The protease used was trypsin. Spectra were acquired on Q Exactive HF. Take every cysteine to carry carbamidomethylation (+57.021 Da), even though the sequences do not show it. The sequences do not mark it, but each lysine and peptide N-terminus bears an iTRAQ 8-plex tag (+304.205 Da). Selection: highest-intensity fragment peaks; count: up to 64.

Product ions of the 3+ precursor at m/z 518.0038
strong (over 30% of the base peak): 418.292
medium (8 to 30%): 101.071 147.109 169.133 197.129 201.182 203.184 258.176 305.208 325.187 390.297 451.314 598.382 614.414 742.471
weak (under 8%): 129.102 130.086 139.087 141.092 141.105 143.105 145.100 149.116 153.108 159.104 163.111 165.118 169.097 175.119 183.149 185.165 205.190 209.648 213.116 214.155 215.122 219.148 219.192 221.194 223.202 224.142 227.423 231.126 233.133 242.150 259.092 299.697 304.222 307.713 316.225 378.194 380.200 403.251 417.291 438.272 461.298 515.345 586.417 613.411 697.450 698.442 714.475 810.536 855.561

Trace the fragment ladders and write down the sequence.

Precursor (3+) at m/z 518.0038: neutral mass 1550.990 Da.

y series, C-terminal end first, starting from the mass of water plus a proton (19.018):
y1 451.314: +432.296 = K(+304.21)
y2 598.382: +147.068 = F
y3 697.450: +99.068 = V
y4 810.536: +113.086 = L/I
From the end of the y ladder to the whole peptide (MH+): 741.46 = an unread stretch

b-ion series, N-terminus onward, starting at 1.007 (a proton):
b1 418.292: +417.285 = L/I with the terminal +304.21
b2 515.345: +97.053 = P
b3 614.414: +99.069 = V
b4 742.471: +128.057 = Q
b5 855.561: +113.090 = L/I
From the last b ion up to MH+ less water: 678.43 = an unread stretch

The assignment is IPVQLVFK, and calculation gives its mass as 1551.001 Da. The masses do not tell L from I, so that choice is not read from the ladders.

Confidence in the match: almost certain
Fragment ions:
418.292: b_1
451.314: y_1
598.382: y_2
101.071: imm. Q
325.187: internal PVQ
614.414: b_3
742.471: b_4
305.208: tag ion
169.133: internal PV-CO
197.129: internal PV
390.297: a_1
697.450: y_3
214.155: internal QL-CO
810.536: y_4
515.345: b_2
855.561: b_5
586.417: a_3
299.697: y_2++
714.475: a_4
242.150: internal QL